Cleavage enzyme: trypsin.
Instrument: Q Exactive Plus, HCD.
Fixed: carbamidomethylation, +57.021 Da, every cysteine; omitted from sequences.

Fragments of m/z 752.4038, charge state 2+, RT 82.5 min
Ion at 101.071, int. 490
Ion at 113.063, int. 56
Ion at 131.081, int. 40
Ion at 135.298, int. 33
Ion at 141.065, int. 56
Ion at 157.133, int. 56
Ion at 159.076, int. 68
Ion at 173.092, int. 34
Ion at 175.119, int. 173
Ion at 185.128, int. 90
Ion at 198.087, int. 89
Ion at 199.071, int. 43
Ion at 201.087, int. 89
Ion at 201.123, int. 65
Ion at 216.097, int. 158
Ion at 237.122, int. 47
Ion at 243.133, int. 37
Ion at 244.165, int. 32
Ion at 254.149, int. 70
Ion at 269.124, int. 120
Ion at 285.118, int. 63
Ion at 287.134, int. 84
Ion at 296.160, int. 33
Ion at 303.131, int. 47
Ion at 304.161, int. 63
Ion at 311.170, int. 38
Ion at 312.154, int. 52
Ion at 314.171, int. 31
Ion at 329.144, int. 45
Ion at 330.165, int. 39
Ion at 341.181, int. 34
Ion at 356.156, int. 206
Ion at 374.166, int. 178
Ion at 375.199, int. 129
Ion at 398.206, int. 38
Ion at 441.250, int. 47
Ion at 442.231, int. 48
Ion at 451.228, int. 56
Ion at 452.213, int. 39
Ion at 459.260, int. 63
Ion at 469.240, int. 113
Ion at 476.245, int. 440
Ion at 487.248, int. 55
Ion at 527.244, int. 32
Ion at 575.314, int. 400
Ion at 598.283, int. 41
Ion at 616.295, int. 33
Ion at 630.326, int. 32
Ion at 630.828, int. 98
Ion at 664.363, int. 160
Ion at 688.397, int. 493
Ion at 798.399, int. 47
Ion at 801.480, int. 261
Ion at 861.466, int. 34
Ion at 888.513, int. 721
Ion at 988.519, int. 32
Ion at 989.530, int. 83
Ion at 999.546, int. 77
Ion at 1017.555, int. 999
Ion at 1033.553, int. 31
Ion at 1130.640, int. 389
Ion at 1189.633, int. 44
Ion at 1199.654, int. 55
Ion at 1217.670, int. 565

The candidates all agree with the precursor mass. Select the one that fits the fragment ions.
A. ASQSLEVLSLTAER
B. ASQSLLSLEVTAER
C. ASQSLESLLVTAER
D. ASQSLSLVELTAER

ASQSLESLLVTAER, labeled C.

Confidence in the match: 99%
Fragment matches: imm Q = 101.071, a2+ = 131.081, b2-H2O+ = 141.065, b2+ = 159.076, internal TA = 173.092, y1+ = 175.119, internal SQ-H2O = 198.087, internal AE = 201.087, internal SL = 201.123, internal SQ = 216.097, internal LE = 243.133, b3-H2O+ = 269.124, internal SQS-H2O = 285.118, b3+ = 287.134, internal SQS = 303.131, y2+ = 304.161, internal SLE-H2O = 312.154, internal SLE = 330.165, b4-H2O+ = 356.156, b4+ = 374.166, y3+ = 375.199, b5-H2O+ = 469.240, y4+ = 476.245, b5+ = 487.248, y5+ = 575.314, b6-H2O+ = 598.283, b6+ = 616.295, y12-H2O++ = 664.363, y6+ = 688.397, b8-H2O+ = 798.399, y7+ = 801.480, y8+ = 888.513, y9-H2O+ = 999.546, y9+ = 1017.555, y10+ = 1130.640, y11-H2O+ = 1199.654, y11+ = 1217.670